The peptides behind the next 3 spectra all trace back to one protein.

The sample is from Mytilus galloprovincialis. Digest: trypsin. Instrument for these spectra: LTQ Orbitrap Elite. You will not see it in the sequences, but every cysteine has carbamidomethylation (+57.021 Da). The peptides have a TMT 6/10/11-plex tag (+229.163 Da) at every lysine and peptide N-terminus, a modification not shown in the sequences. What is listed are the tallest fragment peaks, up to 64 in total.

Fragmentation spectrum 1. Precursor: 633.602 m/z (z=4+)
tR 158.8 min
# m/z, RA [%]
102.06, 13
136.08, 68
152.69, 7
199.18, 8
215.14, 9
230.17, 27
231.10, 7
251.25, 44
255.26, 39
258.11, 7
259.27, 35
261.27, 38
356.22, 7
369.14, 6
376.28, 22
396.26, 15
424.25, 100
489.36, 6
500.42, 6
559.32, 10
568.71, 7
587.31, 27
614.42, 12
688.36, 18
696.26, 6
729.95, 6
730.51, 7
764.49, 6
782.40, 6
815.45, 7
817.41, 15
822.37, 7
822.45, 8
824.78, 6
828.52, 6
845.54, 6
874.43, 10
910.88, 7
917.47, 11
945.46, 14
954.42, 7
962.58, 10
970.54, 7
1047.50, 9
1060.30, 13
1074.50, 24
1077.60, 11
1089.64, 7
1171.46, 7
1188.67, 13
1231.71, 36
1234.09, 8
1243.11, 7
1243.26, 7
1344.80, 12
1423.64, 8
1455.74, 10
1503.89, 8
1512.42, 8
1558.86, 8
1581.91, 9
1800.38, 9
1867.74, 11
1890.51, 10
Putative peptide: GHYTEGAELIDSALDVVRK [0.99]
Annotation:
Imm-E	102.06
Imm-Y	136.08
intact tag	230.17
int. TE	231.10
int. EGA	258.11
int. ELI	356.22
y1	376.28
a2	396.26
b2	424.25
a3	559.32
b3	587.31
y3-NH3	614.42
b4	688.36
y4	730.51
b5	817.41
y5-NH3	828.52
y5	845.54
b6	874.43
a7	917.47
b7	945.46
b8	1074.50
y9	1231.71
y10	1344.80

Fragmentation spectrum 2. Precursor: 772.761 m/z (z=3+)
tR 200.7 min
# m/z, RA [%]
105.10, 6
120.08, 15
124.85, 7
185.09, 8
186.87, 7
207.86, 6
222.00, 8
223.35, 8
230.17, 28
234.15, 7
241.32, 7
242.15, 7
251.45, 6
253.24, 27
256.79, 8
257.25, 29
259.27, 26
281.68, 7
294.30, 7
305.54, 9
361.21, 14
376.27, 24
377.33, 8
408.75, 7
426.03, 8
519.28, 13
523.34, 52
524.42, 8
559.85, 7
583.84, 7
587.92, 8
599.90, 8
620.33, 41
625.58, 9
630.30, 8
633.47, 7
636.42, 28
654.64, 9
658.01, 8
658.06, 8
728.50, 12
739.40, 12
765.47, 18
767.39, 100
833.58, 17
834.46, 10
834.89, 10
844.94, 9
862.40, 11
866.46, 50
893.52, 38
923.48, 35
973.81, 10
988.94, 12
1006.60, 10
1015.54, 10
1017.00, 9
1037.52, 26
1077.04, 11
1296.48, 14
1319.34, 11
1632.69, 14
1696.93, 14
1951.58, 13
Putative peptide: MSATFVGNTTAIQELFK [0.99]
Annotation:
Imm-F	120.08
intact tag	230.17
int. IQ	242.15
b1	361.21
y1	376.27
b3	519.28
y2	523.34
b4	620.33
y3	636.42
a5	739.40
y4	765.47
b5	767.39
b6	866.46
y5	893.52
b7	923.48
y6	1006.60
b8	1037.52
y13	1696.93

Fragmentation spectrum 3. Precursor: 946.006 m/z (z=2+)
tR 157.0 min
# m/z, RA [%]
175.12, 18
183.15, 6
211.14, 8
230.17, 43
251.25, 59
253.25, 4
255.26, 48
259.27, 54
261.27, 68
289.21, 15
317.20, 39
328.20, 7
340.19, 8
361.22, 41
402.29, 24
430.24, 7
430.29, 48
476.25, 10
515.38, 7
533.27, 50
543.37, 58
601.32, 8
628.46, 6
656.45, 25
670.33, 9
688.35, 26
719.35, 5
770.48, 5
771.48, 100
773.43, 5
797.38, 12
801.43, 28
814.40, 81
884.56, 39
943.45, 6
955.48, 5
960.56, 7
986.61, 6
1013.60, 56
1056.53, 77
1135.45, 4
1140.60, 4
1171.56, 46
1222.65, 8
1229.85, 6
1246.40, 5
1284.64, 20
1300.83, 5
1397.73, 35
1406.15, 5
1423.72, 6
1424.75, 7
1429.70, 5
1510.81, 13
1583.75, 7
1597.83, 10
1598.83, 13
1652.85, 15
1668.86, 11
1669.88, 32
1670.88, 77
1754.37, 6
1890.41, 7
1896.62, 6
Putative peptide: SILIDLEPGTM[Oxidation]DSVR [0.95]
Annotation:
y1	175.12
intact tag	230.17
a1	289.21
b1	317.20
int. LEP	340.19
y3	361.22
a2	402.29
b2	430.29
y4	476.25
a3	515.38
b3	543.37
a4	628.46
b4	656.45
b5	771.48
y8-CH4SO	814.40
b6	884.56
y9-CH4SO	943.45
b7	1013.60
y10-CH4SO	1056.53
y11-CH4SO	1171.56
y12-CH4SO	1284.64
y13-CH4SO	1397.73
y14-CH4SO	1510.81
Further peaks fit a co-eluting peptide: GNEASLPLELCSNFDADEIKR, charge 3, m/z 946.16; its peaks: b4 601.32, b5 688.35, b6 801.43, y6 960.56, b9 1140.60, y8 1222.65

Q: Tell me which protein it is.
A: Tubulin beta chain (MGAL_10B069054, A0A8B6BWE2).

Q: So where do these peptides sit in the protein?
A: SILIDLEPGTMDSVR (63-77), GHYTEGAELIDSALDVVRK (104-122), MSATFVGNTTAIQELFK (363-379).

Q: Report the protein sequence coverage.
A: They cover 11% of the protein, 51 of its 446 residues.